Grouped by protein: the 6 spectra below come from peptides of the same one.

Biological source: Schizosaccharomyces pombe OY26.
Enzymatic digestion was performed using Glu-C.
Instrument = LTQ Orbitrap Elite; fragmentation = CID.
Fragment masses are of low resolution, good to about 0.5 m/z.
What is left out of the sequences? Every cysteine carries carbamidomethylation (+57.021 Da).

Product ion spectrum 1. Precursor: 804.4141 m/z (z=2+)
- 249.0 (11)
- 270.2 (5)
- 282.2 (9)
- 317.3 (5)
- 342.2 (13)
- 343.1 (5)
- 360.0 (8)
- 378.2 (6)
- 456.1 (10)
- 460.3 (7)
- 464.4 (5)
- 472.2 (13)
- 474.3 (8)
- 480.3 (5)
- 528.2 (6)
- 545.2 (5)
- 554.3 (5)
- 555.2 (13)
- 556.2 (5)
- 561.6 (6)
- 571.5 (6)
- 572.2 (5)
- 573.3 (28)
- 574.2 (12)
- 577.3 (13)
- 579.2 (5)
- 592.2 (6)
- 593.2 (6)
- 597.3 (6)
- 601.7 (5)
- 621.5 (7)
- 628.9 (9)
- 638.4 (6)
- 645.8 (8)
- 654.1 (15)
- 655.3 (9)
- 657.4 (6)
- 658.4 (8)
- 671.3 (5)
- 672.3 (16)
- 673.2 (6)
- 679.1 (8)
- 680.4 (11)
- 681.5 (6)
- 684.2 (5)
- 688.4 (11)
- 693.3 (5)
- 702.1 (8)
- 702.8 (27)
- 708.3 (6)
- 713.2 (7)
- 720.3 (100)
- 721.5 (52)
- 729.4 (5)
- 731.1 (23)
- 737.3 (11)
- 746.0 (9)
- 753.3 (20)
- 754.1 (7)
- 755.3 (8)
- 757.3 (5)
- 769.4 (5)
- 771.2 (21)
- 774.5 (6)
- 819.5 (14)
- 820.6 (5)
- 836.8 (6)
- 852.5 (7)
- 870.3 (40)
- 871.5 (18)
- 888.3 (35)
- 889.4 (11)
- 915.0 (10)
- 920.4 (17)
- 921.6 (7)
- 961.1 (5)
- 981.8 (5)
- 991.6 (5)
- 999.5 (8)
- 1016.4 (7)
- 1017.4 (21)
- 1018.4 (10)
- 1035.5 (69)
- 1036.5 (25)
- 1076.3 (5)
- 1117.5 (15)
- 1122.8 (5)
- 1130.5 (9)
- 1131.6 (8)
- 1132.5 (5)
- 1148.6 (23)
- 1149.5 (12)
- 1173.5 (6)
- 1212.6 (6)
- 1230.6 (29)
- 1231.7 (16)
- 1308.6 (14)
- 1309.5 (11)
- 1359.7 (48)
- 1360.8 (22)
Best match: VSLCIDTVKTLETE
Assignment confidence: near certain
Fragment ions:
y6 720.3
y9 1035.5
y6 isotope 721.5
b12 1359.7
b8-H2O 870.3
b8 888.3
b11 1230.6
b5 573.3
y9 isotope 1036.5
y10 1148.6
b12 isotope 1360.8
b7-H2O 771.2
y9-H2O 1017.4
b8-H2O isotope 871.5
y8 920.4
b11 isotope 1231.7
b10 1117.5
y7 819.5
y11 1308.6
b5-H2O 555.2
y10 isotope 1149.5
b12^2 680.4
b8 isotope 889.4
b6 688.4
y11 isotope 1309.5
y2 249.0
y9-H2O isotope 1018.4
y10-H2O 1130.5
b3-H2O 282.2
y13-H2O^2 746.0
b9-NH3 999.5
y3-H2O 360.0
b4 460.3
b11-H2O 1212.6
y3 378.2
y5 592.2
a5 545.2
y7 isotope 820.6

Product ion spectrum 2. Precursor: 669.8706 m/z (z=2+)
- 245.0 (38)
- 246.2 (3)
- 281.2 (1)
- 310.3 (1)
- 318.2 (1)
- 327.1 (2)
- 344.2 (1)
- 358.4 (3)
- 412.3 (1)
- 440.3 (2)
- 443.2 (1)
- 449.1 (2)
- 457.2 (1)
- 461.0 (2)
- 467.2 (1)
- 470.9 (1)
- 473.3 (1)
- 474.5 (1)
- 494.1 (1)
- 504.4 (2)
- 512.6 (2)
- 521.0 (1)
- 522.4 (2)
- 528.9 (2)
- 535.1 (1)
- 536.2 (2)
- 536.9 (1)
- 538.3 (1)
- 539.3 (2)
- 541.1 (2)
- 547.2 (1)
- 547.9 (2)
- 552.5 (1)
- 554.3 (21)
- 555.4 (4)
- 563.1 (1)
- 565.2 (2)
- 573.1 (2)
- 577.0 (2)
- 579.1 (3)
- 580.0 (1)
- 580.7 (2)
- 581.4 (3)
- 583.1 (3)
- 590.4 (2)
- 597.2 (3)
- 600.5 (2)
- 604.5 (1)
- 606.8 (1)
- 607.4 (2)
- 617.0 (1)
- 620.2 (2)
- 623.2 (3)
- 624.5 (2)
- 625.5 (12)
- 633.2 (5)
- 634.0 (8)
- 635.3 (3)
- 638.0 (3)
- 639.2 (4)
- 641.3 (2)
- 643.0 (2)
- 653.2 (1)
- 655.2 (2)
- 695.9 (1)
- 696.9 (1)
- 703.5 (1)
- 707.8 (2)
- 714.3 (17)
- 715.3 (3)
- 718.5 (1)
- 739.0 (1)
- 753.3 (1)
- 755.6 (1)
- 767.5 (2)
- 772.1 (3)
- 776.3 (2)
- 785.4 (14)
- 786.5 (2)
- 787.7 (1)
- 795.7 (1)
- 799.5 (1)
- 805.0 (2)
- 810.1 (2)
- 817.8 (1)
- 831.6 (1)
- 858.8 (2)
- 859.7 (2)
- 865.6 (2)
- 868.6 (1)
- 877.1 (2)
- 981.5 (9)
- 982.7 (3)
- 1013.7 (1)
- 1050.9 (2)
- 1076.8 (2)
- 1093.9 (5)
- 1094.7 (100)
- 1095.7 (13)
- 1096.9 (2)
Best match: IVLDALCPVLPE
Assignment confidence: near certain
Fragment ions:
b10 1094.7
y2 245.0
y5 554.3
y6 714.3
b7 785.4
b10 isotope 1095.7
b6 625.5
b9 981.5
y5 isotope 555.4
y6 isotope 715.3
y3 358.4
b9 isotope 982.7
b7 isotope 786.5
b7-H2O 767.5

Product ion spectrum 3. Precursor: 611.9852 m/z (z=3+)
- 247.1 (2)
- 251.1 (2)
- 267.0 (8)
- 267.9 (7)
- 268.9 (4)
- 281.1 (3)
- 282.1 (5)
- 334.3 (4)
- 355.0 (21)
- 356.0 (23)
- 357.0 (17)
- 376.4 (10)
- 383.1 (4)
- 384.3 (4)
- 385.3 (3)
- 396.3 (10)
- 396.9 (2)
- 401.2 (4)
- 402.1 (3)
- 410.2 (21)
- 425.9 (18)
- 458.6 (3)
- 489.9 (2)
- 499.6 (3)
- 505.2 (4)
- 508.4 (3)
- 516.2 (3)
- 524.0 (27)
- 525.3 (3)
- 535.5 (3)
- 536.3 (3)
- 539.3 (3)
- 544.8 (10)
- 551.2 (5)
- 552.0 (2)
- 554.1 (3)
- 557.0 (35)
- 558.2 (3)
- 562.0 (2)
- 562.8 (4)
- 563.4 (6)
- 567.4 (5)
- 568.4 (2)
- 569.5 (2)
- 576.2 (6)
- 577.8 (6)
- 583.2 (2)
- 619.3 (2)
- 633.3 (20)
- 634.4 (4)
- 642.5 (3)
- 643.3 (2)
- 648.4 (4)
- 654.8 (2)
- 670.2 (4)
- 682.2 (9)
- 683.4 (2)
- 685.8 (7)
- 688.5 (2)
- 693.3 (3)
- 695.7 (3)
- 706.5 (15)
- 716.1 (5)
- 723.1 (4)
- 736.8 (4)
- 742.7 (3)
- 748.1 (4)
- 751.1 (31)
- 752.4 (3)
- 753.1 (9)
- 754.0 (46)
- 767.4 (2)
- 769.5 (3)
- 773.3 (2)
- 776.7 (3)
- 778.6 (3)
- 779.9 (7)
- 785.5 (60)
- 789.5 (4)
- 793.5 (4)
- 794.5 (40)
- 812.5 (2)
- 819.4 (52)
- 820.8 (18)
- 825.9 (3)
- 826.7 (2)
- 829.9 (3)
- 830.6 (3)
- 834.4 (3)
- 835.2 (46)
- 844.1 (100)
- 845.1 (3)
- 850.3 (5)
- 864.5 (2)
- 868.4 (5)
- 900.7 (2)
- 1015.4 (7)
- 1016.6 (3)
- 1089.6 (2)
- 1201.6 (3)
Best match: SYRLSVIPDGIPAMSVE
Assignment confidence: near certain
Fragment ions:
b16^2 844.1
b15-H2O^2 785.5
b7 819.4
b15^2 794.5
b14^2 751.1
b7^2 410.2
y6 633.3
b6 706.5
b10^2 544.8
y10 1015.4
y6 isotope 634.4
y10 isotope 1016.6
b11 1201.6
y2 247.1
b2 251.1

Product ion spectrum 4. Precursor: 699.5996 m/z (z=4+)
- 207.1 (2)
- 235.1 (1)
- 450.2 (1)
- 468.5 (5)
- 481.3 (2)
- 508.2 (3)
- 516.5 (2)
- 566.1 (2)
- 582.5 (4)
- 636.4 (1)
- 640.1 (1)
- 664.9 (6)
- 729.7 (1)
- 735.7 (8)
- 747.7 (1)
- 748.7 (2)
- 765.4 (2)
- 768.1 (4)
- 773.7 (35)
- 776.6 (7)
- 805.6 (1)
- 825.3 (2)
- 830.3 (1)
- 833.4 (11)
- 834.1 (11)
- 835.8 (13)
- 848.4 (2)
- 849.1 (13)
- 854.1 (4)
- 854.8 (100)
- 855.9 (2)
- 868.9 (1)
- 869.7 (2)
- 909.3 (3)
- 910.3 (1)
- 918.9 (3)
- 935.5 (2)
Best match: AYGWNIVRVANGDTDLDGIEKGFRE
Assignment confidence: near certain
Fragment ions:
y23^3 854.8
y21^3 773.7
y22^3 835.8
y15^2 833.4
y20^3 735.7
y18^3 664.9
y8^2 468.5
y10^2 582.5
y4 508.2
y17^2 918.9
b10^2 566.1

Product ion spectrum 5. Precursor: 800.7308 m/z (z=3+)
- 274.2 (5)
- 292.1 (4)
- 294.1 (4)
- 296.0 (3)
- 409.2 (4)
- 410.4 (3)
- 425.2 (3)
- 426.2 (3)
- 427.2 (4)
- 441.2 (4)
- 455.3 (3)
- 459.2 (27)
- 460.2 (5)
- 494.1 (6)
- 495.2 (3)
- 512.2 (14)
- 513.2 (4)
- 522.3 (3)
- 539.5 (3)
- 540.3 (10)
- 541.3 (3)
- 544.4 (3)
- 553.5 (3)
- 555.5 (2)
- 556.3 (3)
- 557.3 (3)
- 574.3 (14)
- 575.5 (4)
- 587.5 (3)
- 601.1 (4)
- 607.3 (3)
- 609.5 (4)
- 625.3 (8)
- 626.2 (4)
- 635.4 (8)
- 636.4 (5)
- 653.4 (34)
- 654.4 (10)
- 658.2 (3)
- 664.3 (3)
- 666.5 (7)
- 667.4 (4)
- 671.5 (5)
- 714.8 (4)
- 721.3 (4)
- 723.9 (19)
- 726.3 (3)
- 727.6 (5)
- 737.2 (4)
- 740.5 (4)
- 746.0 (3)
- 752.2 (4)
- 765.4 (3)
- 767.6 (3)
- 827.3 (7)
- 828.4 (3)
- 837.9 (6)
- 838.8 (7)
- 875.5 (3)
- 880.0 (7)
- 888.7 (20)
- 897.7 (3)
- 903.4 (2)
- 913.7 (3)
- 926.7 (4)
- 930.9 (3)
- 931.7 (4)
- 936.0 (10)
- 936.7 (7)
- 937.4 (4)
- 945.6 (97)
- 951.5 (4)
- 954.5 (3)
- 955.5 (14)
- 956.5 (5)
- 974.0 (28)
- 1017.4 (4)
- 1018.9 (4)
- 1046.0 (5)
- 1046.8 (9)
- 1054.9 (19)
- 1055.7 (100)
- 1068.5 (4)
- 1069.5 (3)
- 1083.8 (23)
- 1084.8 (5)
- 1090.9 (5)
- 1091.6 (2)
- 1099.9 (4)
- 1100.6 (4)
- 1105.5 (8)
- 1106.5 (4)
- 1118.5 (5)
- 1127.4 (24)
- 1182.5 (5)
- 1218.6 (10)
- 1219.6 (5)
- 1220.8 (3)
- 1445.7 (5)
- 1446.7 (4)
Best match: AMSCTDKPTLINLKTTIGYGSE
Assignment confidence: near certain
Fragment ions:
b18^2 974.0
b21^2 1127.4
b20^2 1083.8
b16^2 888.7
b19^2 1054.9
y5 512.2
y9 955.5
b11 1218.6
b17-H2O^2 936.0
b10 1105.5
y6 625.3
y8 827.3
y5-H2O 494.1
b11 isotope 1219.6
y11 1182.5
b13 1445.7
y9 isotope 956.5
y3 292.1
b13 isotope 1446.7
b10 isotope 1106.5
y6 isotope 626.2
y9-H2O 937.4
y5 isotope 513.2
y10 1068.5
y7 726.3
y6-H2O 607.3
y5-H2O isotope 495.2
y8 isotope 828.4

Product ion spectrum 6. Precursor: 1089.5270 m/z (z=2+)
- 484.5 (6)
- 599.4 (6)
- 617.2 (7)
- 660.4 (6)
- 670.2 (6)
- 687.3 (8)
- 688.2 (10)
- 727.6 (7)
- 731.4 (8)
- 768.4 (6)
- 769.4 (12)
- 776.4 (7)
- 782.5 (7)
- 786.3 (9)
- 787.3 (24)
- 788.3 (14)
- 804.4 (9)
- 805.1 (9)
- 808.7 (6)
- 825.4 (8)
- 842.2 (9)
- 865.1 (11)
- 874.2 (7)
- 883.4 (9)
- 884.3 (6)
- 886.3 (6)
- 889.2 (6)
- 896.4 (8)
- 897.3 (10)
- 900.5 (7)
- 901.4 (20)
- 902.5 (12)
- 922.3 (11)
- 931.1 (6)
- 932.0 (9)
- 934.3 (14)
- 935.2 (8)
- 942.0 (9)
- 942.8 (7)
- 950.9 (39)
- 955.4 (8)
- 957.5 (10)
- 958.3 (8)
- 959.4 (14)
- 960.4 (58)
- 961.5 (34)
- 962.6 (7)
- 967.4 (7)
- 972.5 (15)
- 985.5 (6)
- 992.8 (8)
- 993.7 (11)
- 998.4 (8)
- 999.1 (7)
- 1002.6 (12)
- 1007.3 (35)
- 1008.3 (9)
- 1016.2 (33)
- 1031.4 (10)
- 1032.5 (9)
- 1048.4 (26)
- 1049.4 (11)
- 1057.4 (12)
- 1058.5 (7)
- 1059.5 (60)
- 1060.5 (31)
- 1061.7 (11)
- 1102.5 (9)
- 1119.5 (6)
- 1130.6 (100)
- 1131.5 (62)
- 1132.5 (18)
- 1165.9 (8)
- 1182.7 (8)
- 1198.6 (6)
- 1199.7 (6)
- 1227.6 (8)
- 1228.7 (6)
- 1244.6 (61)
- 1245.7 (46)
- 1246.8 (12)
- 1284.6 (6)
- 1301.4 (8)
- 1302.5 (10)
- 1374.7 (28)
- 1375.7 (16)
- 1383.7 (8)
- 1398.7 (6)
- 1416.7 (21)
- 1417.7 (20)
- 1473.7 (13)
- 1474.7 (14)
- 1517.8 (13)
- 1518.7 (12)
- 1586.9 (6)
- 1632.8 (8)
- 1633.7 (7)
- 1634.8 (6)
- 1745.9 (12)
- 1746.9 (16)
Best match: AYGWNIVRVANGDTDLDGIE
Assignment confidence: near certain
Fragment ions:
b10 1130.6
b10 isotope 1131.5
b11 1244.6
b9 1059.5
b8 960.4
b11 isotope 1245.7
b8 isotope 961.5
b19^2 1016.2
b9 isotope 1060.5
y13 1374.7
y10 1048.4
b7-NH3 787.3
b13 1416.7
b13 isotope 1417.7
y13 isotope 1375.7
y18^2 972.5
y14 isotope 1474.7
y9 934.3
b7-NH3 isotope 788.3
y14 1473.7
b14 1517.8
b14 isotope 1518.7
b16 1745.9
y10 isotope 1049.4
b6-NH3 688.2
a9 or y10-NH3 1031.4
b7 804.4
b7-H2O 786.3
b6-H2O 687.3
y9 isotope 935.2
b15 1632.8
b11-NH3 1227.6
a7 776.4
b15 isotope 1633.7
y15 1586.9
y11 1119.5
b11-NH3 isotope 1228.7
b13-H2O 1398.7
b12-NH3 1284.6

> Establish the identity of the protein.
Probable transketolase (SPBC2G5.05, Q9URM2).

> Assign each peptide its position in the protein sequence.
AYGWNIVRVANGDTDLDGIE (214-233), AYGWNIVRVANGDTDLDGIEKGFRE (214-238), AMSCTDKPTLINLKTTIGYGSE (239-260), IVLDALCPVLPE (368-379), VSLCIDTVKTLETE (569-582), SYRLSVIPDGIPAMSVE (604-620).

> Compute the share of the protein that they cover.
13% coverage, from 90 of 685 residues.